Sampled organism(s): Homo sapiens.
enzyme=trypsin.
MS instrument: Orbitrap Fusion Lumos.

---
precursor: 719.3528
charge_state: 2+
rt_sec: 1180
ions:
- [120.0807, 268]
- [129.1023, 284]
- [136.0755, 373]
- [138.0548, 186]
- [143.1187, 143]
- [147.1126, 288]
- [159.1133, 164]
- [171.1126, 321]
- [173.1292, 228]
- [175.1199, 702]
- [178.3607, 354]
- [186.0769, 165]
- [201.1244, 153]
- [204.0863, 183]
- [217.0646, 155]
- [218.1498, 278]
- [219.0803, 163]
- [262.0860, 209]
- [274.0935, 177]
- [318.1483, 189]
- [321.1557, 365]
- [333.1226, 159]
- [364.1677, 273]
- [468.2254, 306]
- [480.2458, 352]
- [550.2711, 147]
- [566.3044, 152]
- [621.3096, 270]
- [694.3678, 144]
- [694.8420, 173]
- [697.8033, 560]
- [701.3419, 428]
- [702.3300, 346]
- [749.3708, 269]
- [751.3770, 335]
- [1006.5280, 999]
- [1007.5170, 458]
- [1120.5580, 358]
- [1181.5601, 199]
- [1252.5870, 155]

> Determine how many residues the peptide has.
It has 13 residues.

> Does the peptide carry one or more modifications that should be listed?
The answer is yes: oxidation on M3.

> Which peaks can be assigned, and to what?
147.11 y_1 +K | 218.15 y_2 +A | 480.25 y_4 +FD | 1006.53 y_9 | 1120.56 y_10 +N | 171.11 b_2 +VA | 318.15 b_3 +M[Oxidation] | 129.10 y_1-H2O | 201.12 y_2-NH3 | 143.12 a_2 | 333.12 int. AM[Oxidation]N | 120.08 immonium F

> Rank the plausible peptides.
1. VAM[Oxidation]NPTNTIFDAK - 99%

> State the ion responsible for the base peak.
m/z 1006.5280: y_9, the last 9 residues (PTNTIFDAK), charge 1+.

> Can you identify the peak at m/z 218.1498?
The signal at m/z 218.1498 is annotated y_2: the last 2 residues (AK), charge 1+.

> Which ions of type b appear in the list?
b2 and b3.

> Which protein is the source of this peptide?
Heat shock-related 70 kDa protein 2 (HSPA2, P54652), residues 60 to 72.